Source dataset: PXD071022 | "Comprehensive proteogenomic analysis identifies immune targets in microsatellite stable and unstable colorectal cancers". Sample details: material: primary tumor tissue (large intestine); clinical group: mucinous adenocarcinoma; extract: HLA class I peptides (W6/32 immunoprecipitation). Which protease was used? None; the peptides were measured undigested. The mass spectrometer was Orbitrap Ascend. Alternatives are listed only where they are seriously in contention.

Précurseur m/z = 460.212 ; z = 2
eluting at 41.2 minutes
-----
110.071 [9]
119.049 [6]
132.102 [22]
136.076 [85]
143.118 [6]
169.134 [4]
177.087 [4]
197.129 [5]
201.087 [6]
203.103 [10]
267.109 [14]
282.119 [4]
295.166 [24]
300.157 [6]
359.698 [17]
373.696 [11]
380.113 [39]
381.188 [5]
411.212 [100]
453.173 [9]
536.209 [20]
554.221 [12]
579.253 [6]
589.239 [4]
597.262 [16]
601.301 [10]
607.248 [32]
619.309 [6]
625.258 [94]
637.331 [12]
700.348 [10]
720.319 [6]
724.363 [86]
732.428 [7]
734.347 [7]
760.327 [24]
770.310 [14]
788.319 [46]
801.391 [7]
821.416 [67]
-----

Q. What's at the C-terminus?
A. Leucine or isoleucine (L/I)

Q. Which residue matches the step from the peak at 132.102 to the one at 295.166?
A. Delta = 163.064; match: tyrosine (Y) (residue mass 163.063).

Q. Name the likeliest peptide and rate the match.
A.
1) HEGETAYI (99%)

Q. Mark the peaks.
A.
immonium H	110.071
y1	132.102
immonium Y	136.076
b2	267.109
y2	295.166
b4	453.173
b5-H2O	536.209
b5	554.221
a6	597.262
b6-H2O	607.248
b6	625.258
a7	760.327
b7-H2O	770.310
b7	788.319

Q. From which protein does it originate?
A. Serine/arginine-rich splicing factor 1 (SRSF1, Q07955), residues 183 to 190.